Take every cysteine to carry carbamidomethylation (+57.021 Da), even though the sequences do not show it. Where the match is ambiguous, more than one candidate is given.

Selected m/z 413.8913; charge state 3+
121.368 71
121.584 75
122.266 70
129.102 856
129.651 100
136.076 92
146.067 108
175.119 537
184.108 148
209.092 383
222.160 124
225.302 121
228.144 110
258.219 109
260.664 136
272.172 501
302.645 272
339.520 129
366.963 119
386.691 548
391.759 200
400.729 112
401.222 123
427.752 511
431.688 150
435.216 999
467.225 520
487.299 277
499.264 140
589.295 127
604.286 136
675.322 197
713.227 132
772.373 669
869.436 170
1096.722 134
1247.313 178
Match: NKKPPAHYER - firm
Chemical formula: C55H86N18O15; Share of listed intensity explained: 44%
Annotation: 136.076 = imm(Y), 175.119 = y(1)+, 302.645 = y(4)++, 386.691 = y(6)++, 435.216 = y(7)++, 467.225 = y(3)+, 499.264 = y(8)++, 604.286 = y(4)+, 675.322 = y(5)+, 772.373 = y(6)+

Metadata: Enzymatic digestion was performed using trypsin. Measured on Orbitrap Fusion.